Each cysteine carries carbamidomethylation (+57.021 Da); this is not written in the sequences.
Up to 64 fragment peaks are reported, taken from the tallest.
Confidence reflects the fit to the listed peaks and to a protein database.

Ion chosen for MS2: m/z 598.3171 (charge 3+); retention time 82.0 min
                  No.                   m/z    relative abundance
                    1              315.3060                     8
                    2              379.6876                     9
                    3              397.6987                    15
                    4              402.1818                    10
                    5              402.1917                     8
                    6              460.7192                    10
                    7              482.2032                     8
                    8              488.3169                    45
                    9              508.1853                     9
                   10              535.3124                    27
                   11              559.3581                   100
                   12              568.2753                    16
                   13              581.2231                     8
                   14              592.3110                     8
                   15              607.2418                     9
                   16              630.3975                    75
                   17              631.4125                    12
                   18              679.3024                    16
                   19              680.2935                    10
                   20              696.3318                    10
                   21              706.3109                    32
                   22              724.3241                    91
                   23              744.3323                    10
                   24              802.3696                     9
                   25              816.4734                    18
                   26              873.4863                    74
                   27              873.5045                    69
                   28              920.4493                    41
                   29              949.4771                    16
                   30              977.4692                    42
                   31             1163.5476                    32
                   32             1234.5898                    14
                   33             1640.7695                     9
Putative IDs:
- VVHDDGTPVGWAASLLR (prob. 90%)
Mods: none
Elemental formula: C80H125N23O24
Monoisotopic mass: 1791.9268 Da
Matched intensity: 74%
Bonds covered: 6 of 16
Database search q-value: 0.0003
Precursor neutral mass: 1791.929 Da
Residues the ladder does not order: V1-T7, P8-V9, S14-R17
Peak annotations: b8-H2O^2+ 402.1917, b9^2+ 460.7192, y4 488.3169, y10^2+ 535.3124, y5 559.3581, precursor-H2O^3+ 592.3110, y6 630.3975, a7 696.3318, b7-H2O 706.3109, b7 724.3241, y7 816.4734, y8 873.4863, b9 920.4493, a10 949.4771, b10 977.4692, b11 1163.5476, b12 1234.5898

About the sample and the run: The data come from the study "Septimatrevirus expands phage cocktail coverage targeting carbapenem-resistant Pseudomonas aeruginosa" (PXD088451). Protein digestion was performed with trypsin. Spectra were acquired on timsTOF HT.